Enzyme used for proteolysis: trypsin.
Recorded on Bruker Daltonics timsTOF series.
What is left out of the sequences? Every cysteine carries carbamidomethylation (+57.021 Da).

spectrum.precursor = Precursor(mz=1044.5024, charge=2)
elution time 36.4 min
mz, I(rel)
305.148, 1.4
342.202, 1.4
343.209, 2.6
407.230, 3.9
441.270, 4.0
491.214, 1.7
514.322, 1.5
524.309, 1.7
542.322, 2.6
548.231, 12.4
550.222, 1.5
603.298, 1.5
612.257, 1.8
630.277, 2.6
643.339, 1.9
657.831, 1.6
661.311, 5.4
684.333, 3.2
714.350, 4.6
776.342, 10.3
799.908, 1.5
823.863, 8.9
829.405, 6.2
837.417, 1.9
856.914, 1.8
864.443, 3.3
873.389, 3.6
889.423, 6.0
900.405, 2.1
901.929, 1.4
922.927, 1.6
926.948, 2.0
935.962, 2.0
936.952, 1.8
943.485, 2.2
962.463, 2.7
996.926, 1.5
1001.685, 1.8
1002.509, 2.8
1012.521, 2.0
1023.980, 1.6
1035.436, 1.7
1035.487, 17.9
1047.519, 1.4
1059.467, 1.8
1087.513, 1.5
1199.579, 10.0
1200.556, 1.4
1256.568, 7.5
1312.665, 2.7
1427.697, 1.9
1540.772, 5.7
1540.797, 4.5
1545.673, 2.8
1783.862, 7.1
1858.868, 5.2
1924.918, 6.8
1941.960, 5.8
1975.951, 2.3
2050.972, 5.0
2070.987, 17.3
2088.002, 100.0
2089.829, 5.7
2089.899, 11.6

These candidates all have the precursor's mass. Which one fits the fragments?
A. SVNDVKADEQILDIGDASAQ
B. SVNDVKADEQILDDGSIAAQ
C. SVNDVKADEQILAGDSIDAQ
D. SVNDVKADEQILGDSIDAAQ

Answer: A
The b and y ions that match come to 18 for A, 12 for B, 9 for C and 9 for D.

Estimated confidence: 0.99
Explained peaks:
| m/z | ion |
|---|---|
| 305.148 | y3 |
| 342.202 | internal ILD |
| 491.214 | y5 |
| 548.231 | y6 |
| 643.339 | b6 |
| 661.311 | y7 |
| 714.350 | b13^2 |
| 776.342 | y8 |
| 829.405 | b8 |
| 856.914 | b16^2 |
| 889.423 | y9 |
| 926.948 | b18-18^2 |
| 935.962 | b18^2 |
| 962.463 | b19-18^2 |
| 1002.509 | y10 |
| 1035.487 | parent-18^2 |
| 1199.579 | b11 |
| 1312.665 | b12 |
| 1427.697 | b13 |
| 1540.797 | b14 |
| 1783.862 | b17 |
| 1924.918 | b19-17 |
| 1941.960 | b19 |
| 2088.002 | parent |